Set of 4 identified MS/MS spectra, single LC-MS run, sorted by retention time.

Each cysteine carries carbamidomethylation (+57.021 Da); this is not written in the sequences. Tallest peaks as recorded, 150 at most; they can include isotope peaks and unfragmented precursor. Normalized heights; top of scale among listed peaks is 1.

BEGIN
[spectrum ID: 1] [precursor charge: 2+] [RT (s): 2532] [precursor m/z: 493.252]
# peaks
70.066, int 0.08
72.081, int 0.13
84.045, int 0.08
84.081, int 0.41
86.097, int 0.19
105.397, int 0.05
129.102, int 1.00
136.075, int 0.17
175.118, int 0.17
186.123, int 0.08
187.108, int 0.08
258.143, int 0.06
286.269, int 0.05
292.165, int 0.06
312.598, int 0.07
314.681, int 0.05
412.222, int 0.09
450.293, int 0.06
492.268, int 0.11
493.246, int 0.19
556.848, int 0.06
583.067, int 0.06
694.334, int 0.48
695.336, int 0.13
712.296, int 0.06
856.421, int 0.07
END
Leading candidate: YKGLMSMR, fairly confident, 90%
Interpreted peaks:
  84.081 K-NH3 immonium
  86.097 L/I immonium
  136.075 Y immonium
  175.118 y1
  292.165 b2
  694.334 y6
  695.336 y6 13C

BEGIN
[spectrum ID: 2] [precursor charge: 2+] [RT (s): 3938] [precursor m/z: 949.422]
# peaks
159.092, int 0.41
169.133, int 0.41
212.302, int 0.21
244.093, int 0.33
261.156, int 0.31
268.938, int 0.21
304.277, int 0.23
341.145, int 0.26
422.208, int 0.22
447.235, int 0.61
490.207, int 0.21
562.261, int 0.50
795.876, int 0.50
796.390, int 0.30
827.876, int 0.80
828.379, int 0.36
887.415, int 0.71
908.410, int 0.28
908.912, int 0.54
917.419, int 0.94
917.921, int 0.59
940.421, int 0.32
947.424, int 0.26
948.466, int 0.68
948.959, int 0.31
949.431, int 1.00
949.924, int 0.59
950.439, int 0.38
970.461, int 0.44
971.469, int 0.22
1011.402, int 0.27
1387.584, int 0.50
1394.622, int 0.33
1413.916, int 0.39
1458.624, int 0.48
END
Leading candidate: ENPVASHEM(ox)PLDDWNK, confident, 99%
Interpreted peaks:
  159.092 W immonium
  244.093 b2
  261.156 y2
  341.145 b3
  422.208 b4-H2O
  447.235 y3
  562.261 y4
  795.876 y14-CH4SO++
  827.876 y14++
  828.379 y14++ 13C
  887.415 y7
  917.419 precursor-CH4SO++
  917.921 precursor-CH4SO++ 13C
  940.421 precursor-H2O++
  947.424 b9-CH4SO
  970.461 y8-CH4SO
  971.469 y8-CH4SO 13C
  1011.402 b9
  1387.584 y11
  1394.622 y12-CH4SO
  1458.624 y12

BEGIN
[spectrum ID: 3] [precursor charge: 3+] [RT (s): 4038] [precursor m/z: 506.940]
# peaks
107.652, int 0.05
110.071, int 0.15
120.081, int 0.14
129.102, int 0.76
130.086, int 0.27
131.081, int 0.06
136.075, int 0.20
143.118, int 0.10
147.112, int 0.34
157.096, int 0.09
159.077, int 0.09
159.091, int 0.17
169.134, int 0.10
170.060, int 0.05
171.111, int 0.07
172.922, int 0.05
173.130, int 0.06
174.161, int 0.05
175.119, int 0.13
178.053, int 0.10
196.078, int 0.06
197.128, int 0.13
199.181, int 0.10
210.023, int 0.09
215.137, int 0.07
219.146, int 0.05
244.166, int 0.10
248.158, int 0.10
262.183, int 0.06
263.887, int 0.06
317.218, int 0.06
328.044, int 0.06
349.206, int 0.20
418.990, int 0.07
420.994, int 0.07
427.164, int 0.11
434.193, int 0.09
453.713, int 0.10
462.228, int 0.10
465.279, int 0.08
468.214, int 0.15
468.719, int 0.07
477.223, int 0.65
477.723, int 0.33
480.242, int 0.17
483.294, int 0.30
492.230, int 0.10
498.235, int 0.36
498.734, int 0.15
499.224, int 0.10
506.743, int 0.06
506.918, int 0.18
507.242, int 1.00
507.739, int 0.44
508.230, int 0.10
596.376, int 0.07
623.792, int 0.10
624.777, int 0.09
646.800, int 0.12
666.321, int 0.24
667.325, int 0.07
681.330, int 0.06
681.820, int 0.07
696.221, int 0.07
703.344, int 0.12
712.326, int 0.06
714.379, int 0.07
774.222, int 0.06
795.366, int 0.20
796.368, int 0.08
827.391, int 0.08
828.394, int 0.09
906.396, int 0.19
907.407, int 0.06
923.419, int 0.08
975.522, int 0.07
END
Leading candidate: ASKPVIQEWMTTK, confident, 99%
Interpreted peaks:
  129.102 y1-H2O
  130.086 y1-NH3
  131.081 a2
  147.112 y1
  159.077 b2
  159.091 W immonium
  248.158 y2
  349.206 y3
  453.713 y7-NH3++
  462.228 y4-H2O
  465.279 b5-H2O
  480.242 y4
  483.294 b5
  596.376 b6
  666.321 y5
  667.325 y5 13C
  795.366 y6
  796.368 y6 13C
  906.396 y7-NH3
  907.407 y7-NH3 13C
  923.419 y7

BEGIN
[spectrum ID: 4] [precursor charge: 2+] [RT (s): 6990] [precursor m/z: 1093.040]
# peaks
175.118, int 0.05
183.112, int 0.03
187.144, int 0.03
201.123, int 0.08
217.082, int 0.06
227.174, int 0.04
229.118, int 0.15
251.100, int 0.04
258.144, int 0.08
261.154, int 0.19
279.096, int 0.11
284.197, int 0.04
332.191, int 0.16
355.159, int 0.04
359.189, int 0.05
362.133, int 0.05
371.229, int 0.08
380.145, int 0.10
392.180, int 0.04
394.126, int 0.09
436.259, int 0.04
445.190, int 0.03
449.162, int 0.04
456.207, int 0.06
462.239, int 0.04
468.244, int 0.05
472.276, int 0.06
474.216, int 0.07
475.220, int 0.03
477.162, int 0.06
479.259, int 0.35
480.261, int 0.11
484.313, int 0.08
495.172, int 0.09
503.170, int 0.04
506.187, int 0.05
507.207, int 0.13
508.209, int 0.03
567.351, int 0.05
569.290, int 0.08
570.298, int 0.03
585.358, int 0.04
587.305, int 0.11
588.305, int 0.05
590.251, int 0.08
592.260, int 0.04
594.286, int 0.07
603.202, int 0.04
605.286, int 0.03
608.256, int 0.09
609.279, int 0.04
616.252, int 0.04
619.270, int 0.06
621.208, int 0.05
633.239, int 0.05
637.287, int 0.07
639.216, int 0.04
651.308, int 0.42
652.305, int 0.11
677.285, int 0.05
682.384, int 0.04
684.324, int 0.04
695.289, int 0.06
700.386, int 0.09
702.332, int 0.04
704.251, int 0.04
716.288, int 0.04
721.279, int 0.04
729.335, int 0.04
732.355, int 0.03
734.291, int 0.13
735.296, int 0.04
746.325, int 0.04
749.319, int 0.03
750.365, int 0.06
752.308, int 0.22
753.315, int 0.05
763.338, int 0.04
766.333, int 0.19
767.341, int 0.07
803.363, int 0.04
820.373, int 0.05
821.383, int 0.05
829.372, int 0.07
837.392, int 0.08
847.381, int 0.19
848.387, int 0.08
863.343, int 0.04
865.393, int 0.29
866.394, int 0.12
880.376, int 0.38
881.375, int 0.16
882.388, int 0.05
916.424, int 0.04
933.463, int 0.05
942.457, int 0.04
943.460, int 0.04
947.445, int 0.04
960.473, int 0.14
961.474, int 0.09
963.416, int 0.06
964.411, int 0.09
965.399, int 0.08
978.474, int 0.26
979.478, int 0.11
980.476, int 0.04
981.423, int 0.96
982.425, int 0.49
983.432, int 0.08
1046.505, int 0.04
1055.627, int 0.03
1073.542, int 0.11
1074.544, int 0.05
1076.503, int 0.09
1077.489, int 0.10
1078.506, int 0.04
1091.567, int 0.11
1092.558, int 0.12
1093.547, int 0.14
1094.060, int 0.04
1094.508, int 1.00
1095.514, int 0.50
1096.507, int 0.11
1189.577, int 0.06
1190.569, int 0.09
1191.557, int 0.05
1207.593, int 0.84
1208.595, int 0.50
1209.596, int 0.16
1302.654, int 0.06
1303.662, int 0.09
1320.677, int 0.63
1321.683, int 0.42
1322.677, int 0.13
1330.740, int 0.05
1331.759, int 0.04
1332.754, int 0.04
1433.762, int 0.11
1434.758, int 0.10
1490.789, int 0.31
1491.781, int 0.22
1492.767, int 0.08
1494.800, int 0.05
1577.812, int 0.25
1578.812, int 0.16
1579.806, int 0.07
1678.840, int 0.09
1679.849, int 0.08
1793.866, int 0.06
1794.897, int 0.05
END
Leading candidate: LDYDTSGLLLLTNDGDFANK, confident, 99%
Interpreted peaks:
  201.123 a2
  217.082 internal-DT
  227.174 internal-LL
  229.118 b2
  251.100 internal-DY-CO
  258.144 internal-SGL
  261.154 y2
  279.096 internal-DY
  284.197 internal-GLL
  332.191 y3
  359.189 internal-TSGL
  362.133 internal-YDT-H2O
  371.229 internal-SGLL
  380.145 internal-YDT
  392.180 b3
  394.126 internal-DYD
  479.259 y4
  480.261 y4 13C
  495.172 internal-DYDT
  507.207 b4
  508.209 b4 13C
  594.286 y5
  608.256 b5
  651.308 y6
  695.289 b6
  734.291 b7-H2O
  735.296 b7-H2O 13C
  752.308 b7
  753.315 b7 13C
  766.333 y7
  767.341 y7 13C
  837.392 a8
  847.381 b8-H2O
  848.387 b8-H2O 13C
  863.343 y8-NH3
  865.393 b8
  866.394 b8 13C
  880.376 y8
  881.375 y8 13C
  960.473 b9-H2O
  961.474 b9-H2O 13C
  963.416 y9-H2O
  978.474 b9
  979.478 b9 13C
  980.476 b9 13C2
  981.423 y9
  982.425 y9 13C
  983.432 y9 13C2
  1073.542 b10-H2O
  1074.544 b10-H2O 13C
  1076.503 y10-H2O
  1077.489 y10-NH3
  1189.577 y11-H2O
  1190.569 y11-NH3
  1207.593 y11
  1208.595 y11 13C
  1209.596 y11 13C2
  1302.654 y12-H2O
  1303.662 y12-H2O 13C
  1320.677 y12
  1321.683 y12 13C
  1322.677 y12 13C2
  1433.762 y13
  1434.758 y13 13C
  1490.789 y14
  1491.781 y14 13C
  1577.812 y15
  1578.812 y15 13C
  1579.806 y15 13C2

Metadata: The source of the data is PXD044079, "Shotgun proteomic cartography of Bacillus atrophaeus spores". The analysed material came from Bacillus atrophaeus ATCC 9372. Recorded for this sample: strain: ATCC 9372; material: spores; extract: SDS-PAGE single band, trypsin digest. Protein digestion was performed with trypsin. Measured on Q Exactive HF.